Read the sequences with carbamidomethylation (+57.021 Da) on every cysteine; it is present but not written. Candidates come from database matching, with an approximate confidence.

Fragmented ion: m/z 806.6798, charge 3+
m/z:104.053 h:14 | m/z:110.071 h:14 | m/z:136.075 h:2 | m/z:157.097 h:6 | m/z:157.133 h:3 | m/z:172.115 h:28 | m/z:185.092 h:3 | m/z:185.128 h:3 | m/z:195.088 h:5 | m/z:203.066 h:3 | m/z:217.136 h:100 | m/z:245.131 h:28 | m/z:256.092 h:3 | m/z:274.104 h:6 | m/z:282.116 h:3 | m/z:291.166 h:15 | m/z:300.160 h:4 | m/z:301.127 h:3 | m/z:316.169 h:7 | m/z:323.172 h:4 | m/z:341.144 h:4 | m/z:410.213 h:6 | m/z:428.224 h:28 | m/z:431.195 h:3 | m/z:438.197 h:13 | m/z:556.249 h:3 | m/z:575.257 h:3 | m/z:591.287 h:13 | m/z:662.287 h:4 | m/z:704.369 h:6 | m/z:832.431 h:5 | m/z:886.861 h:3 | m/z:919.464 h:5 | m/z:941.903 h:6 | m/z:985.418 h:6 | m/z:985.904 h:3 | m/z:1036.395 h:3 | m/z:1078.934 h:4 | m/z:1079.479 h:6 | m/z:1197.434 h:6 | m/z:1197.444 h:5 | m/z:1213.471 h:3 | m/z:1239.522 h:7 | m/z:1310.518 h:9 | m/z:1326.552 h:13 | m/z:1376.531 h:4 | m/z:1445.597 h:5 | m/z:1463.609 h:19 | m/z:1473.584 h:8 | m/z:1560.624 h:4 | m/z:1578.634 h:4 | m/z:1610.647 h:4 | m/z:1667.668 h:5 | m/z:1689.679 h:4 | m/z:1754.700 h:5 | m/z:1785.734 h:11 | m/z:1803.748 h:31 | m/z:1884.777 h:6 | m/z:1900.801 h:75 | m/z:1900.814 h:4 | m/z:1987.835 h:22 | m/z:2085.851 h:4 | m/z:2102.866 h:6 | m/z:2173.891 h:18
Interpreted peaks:
m/z 291.166: y3 +GSK
m/z 428.224: y4 +H
m/z 591.287: y5 +Y
m/z 704.369: y6 +L
m/z 832.431: y8 +GA
m/z 919.464: y9 +S
m/z 1239.522: y11 +CC
m/z 1326.552: y12 +S
m/z 1463.609: y13 +H
m/z 1578.634: y14 +D
m/z 1803.748: y16 +PQ
m/z 1900.801: y17 +P
m/z 1987.835: y18 +S
m/z 2102.866: y19 +D
m/z 2173.891: y20 +A
m/z 245.131: b2 +ML
m/z 316.169: b3 +A
m/z 431.195: b4 +D
m/z 410.213: y4-H2O
m/z 1445.597: y13-H2O
m/z 1560.624: y14-H2O
m/z 1689.679: y15-NH3
m/z 1785.734: y16-H2O
m/z 941.903: y17-H2O++
m/z 985.418: y18-H2O++
m/z 985.904: y18-NH3++
m/z 2085.851: y19-NH3
m/z 1078.934: y20-NH3++
m/z 217.136: a2
m/z 157.097: internal SP-CO
m/z 157.133: internal LA-CO
m/z 185.092: internal SP
m/z 185.128: internal LA
m/z 195.088: internal HG
m/z 203.066: internal DS
m/z 256.092: internal ADS-H2O
m/z 274.104: internal ADS
m/z 301.127: internal YH
m/z 323.172: internal PPQ
m/z 341.144: internal PQD
m/z 438.197: internal PPQD
m/z 575.257: internal PPQDH
m/z 662.287: internal PPQDHS
m/z 104.053: imm M
m/z 110.071: imm H
m/z 136.075: imm Y
Peptide: MLADSPPQDHSCCSGALYHGSK
Reliability: 99%
Also possible: none in contention
Monoisotopic mass: 2417.0199 Da | Mass error: -0.9 ppm | Explained intensity: 83% | Backbone bonds with an ion: 15 of 21 | Order not shown by the fragments: M1-L2, P7-Q8, G15-A16, G20-K22

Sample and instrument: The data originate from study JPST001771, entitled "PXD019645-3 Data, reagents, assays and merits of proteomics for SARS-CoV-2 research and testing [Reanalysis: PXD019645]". The study provides deep proteomes of cell line models used in SARS-CoV-2 research (Calu-3, Caco-2, ACE2-transfected A549, Vero E6) and follows proteome changes upon SARS-CoV-2 infection of Vero E6 cells. It also builds spectral libraries for DIA and PRM assays of viral proteins. Conditions of this sample: material: cells. Digested with trypsin. Acquisition instrument: Orbitrap Fusion Lumos.